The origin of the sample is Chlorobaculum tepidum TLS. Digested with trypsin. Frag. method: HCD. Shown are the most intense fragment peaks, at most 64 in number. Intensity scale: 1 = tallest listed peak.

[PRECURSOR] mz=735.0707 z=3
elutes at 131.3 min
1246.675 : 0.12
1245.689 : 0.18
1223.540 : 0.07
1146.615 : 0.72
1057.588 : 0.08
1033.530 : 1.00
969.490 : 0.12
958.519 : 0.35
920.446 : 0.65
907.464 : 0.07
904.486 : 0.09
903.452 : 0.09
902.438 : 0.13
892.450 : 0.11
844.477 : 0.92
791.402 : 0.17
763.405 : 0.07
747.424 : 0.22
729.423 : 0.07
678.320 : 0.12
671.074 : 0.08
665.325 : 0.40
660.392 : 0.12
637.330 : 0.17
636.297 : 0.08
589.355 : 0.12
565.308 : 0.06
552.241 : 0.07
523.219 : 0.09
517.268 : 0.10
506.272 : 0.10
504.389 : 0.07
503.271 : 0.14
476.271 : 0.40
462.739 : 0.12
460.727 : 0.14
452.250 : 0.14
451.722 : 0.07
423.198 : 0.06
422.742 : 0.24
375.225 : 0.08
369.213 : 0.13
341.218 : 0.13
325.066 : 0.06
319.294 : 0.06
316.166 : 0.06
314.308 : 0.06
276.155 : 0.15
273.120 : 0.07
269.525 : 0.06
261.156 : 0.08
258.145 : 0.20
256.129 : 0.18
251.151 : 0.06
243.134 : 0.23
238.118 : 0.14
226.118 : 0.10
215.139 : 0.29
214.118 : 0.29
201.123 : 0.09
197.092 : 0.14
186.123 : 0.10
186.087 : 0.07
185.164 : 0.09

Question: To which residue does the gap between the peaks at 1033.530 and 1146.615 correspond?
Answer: Observed difference: 113.085. Matching residue: leucine or isoleucine (L/I). Residue mass: 113.084.

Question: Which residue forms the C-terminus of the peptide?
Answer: K (lysine).

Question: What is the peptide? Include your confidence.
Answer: IEGEVHPSAILVNPSAITVEK (0.99)

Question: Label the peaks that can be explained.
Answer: y2+ (276.155) | y3+ (375.225) | y4+ (476.271) | y5+ (589.355) | y6+ (660.392) | y7+ (747.424) | y8+ (844.477) | y8++ (422.742) | y9+ (958.519) | y10+ (1057.588) | b2+ (243.134) | b6+ (665.325) | b9+ (920.446) | b9++ (460.727) | b10+ (1033.530) | b10++ (517.268) | b11+ (1146.615) | b12+ (1245.689) | y2-H2O+ (258.145) | b9-H2O+ (902.438) | b9-H2O++ (451.722) | b15-H2O++ (763.405) | a2+ (215.139) | a6+ (637.330) | a9+ (892.450) | VN-CO internal (186.123) | TV internal (201.123) | VN internal (214.118) | PSA-H2O internal (238.118) | PSA internal (256.129) | PSAI internal (369.213) | GEVH internal (423.198)

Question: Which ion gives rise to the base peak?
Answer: The ion observed at m/z 1033.530 is b10+. It represents the first 10 residues (IEGEVHPSAI), charge 1+.